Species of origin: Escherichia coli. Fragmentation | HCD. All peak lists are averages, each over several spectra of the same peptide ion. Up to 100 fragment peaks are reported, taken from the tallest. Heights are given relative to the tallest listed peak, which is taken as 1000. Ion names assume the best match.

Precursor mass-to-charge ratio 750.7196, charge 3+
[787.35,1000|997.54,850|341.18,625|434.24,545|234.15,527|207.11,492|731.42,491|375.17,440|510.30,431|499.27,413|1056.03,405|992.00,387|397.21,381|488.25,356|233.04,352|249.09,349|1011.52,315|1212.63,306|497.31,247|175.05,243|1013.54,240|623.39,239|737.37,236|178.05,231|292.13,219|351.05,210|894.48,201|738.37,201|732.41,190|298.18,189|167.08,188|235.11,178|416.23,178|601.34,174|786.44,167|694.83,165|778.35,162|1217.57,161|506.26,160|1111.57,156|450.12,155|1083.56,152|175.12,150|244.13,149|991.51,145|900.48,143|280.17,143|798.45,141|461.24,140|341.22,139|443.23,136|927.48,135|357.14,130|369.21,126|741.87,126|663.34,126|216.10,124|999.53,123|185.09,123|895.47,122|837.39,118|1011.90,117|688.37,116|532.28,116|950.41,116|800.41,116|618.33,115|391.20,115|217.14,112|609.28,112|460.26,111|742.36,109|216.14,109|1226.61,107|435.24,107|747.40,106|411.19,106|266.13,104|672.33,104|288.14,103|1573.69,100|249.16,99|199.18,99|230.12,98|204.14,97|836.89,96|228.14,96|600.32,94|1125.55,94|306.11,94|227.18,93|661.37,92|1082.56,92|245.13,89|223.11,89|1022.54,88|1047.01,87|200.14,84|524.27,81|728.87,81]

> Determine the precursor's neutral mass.
That works out to 2249.137 Da: (m/z − 1.00728) × 3.

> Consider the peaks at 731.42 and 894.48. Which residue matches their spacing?
Here the gap is 163.06, a match for tyrosine (Y) with its residue mass of 163.06.

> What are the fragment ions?
234.15 → y2+
397.21 → y3+
510.30 → y4+
623.39 → y5+
786.44 → y6+
900.48 → y7+
997.54 → y8+
499.27 → y8++
1111.57 → y9+
1212.63 → y10+
235.11 → b2+
434.24 → b4+
618.33 → b6+
731.42 → b7+
894.48 → b8+
927.48 → b16++
216.14 → y2-H2O+
999.53 → y17-H2O++
416.23 → b4-H2O+
600.32 → b6-H2O+
207.11 → a2+
280.17 → internal-PSL-H2O
298.18 → internal-PSL
369.21 → internal-APSL
375.17 → internal-PNY
391.20 → internal-NYI
460.26 → internal-YKAP
461.24 → internal-PSLY
488.25 → internal-PNYI
601.34 → internal-PNYIL
435.24 → b4+ iso1
732.41 → b7+ iso1
895.47 → b8+ iso1

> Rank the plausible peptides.
AYKAPSLYQ[Oxidation]TNPNYILYSK
Match probability: 0.99

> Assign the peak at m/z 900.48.
m/z 900.48, ion y7+, the last 7 residues (NYILYSK), charge 1+.

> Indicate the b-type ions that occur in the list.
b2, b4, b6, b7, b8 and b16.

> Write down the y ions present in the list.
y2, y3, y4, y5, y6, y7, y8, y9 and y10.

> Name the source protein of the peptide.
Ferrienterobactin receptor (fepA, P05825), residues 487 to 505.